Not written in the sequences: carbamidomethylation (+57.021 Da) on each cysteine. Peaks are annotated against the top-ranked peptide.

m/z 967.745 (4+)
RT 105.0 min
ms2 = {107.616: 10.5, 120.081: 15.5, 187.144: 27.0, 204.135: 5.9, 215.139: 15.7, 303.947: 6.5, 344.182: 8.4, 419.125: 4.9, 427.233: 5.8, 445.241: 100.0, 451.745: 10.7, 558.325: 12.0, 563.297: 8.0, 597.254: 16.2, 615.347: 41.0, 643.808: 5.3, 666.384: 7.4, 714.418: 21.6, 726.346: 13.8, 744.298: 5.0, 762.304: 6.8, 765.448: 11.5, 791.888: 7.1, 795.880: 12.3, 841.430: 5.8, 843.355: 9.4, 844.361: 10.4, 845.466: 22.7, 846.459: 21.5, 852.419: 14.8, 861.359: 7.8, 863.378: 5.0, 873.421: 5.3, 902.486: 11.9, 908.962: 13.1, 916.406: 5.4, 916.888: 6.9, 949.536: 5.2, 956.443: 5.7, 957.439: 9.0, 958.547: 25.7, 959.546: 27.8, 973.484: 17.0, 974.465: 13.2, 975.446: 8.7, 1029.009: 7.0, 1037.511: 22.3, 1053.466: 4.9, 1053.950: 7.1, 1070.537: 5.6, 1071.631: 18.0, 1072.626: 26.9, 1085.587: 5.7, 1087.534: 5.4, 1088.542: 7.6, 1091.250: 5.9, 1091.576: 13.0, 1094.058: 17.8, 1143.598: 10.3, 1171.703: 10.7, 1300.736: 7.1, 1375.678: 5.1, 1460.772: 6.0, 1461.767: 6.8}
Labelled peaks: immonium F 120.08, int. NKPS 427.23, y8++ 451.75, y5+ 563.30, b5+ 597.25, b13-H2O++ 726.35, b14++ 791.89, y15++ 795.88, b15++ 841.43, y16++ 852.42, y8+ 902.49, y17++ 908.96, y18++ 973.48, y19-NH3++ 1029.01, y19++ 1037.51, y30+++ 1091.25, y30+++ iso1 1091.58, y20++ 1094.06, y21++ 1143.60
Proposed peptide: (-17.03)-QELNEPPKQSTSFLVLQEILESDGKGDPNKPSGFR, 0.90
Monoisotopic mass: 3866.9327 Da
Source protein: PDZ and LIM domain protein 1 (Pdlim1, O70400)
Protein positions: 202-236
Taxon: Mus musculus
Neutral mass: 3866.951 Da
Another precursor seems to contribute: TIEECEVILMVGLPGSGK, 2+, precursor 966.50. Ions: y2+ 204.14, b2+ 215.14, b3+ 344.18, y5+ 445.24, y6+ 558.33, y7+ 615.35, y8+ 714.42, y11+ 1071.63, b9+ 1087.53

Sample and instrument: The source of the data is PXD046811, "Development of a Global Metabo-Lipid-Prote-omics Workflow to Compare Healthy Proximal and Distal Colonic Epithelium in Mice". Sample from Mus musculus. Experimental condition: genotype: wild type; health: healthy. Proteins were digested with trypsin. Spectra were acquired by HCD fragmentation; the instrument was Q Exactive HF-X.